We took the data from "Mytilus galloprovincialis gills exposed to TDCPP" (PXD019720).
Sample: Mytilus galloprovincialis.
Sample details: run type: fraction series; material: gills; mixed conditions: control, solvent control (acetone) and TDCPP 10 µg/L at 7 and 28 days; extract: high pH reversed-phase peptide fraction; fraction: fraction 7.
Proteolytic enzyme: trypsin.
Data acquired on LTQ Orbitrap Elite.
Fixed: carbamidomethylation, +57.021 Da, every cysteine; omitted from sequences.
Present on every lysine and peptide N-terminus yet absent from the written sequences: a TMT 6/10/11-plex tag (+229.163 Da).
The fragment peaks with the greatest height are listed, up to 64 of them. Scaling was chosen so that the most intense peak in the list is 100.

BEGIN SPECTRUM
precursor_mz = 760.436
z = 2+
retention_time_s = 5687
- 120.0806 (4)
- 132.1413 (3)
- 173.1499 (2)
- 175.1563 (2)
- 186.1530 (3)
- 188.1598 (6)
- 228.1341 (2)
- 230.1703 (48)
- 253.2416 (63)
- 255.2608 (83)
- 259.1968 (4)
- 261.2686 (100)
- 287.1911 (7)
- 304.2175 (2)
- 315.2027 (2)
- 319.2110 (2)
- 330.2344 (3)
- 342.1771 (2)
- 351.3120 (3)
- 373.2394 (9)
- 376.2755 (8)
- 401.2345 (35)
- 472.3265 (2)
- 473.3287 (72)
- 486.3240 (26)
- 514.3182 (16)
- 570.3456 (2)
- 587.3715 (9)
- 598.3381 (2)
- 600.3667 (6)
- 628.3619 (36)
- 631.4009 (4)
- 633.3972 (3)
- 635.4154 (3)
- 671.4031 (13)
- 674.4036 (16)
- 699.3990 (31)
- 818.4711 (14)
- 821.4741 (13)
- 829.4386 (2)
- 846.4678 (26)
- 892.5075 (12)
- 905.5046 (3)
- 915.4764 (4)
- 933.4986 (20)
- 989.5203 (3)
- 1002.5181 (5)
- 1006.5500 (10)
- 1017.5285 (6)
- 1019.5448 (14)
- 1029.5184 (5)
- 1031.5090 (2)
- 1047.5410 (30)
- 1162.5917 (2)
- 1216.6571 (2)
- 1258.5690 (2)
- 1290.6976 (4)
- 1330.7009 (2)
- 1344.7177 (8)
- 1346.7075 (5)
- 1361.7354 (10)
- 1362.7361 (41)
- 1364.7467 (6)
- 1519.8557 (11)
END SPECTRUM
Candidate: GNINAFSNPK
Posterior probability: 99%
Not ruled out: -
PTMs: only the fixed ones
Share of listed intensity explained: 56%
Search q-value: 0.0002
Source protein: IF rod domain-containing protein (MGAL_10B045472, A0A8B6FYZ0)
Organism: Mytilus galloprovincialis
Residues the ladder does not order: none
Assigned peaks: 473.3287 y2, 230.1703 intact tag, 628.3619 b4, 401.2345 b2, 699.3990 b5, 1047.5410 b8, 846.4678 b6, 486.3240 a3, 933.4986 b7, 674.4036 y4, 514.3182 b3, 1019.5448 a8, 818.4711 a6, 821.4741 y5, 671.4031 a5, 892.5075 y6, 1519.8557 precursor, 1006.5500 y7, 587.3715 y3, 373.2394 a2, 376.2755 y1, 287.1911 b1, 600.3667 a4, 259.1968 a1, 120.0806 Imm-F, 905.5046 a7, 989.5203 y7-NH3, 829.4386 b6-NH3, 570.3456 y3-NH3, 342.1771 int NIN, 228.1341 int NI, 1216.6571 y9-NH3